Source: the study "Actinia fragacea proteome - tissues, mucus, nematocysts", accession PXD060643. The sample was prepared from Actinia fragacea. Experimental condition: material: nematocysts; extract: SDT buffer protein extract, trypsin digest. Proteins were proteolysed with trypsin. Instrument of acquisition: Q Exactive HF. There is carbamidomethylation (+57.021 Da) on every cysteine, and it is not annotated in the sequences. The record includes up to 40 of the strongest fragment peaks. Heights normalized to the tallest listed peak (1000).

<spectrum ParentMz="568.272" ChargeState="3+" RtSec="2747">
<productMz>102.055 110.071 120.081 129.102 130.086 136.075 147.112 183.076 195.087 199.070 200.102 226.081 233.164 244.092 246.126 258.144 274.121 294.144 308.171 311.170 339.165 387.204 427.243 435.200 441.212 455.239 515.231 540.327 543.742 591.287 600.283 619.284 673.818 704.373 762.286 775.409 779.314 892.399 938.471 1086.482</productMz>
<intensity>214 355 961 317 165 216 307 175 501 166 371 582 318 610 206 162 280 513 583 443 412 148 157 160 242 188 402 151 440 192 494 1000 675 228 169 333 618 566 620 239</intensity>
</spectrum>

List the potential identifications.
{"ENIFLGHLCPSCQK": 0.99}

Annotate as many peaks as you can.
619.284 y5 | 120.081 Imm-F | 673.818 y11++ | 779.314 y6 | 244.092 b2 | 308.171 int LGH | 226.081 b2-H2O | 892.399 y7 | 195.087 int GH | 600.283 y10++ | 543.742 y9++ | 339.165 b3-H2O | 515.231 y8++ | 110.071 Imm-H | 129.102 y1-H2O | 147.112 y1 | 274.121 int LC | 1086.482 y9 | 102.055 a1 | 246.126 int LC-CO | 591.287 b10++ | 455.239 int FLGH | 762.286 y6-NH3 | 130.086 y1-NH3 | 258.144 y2-NH3 | 435.200 y3

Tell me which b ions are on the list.
b2 and b10.

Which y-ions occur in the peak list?
y1, y3, y5, y6, y7, y8, y9, y10 and y11.

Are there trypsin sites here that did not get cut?
Missed sites: 0.

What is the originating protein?
Vitellogenin-1-like isoform X1 (LOC116292966, A0A6P8HU09, Actinia tenebrosa), residues 211 to 224.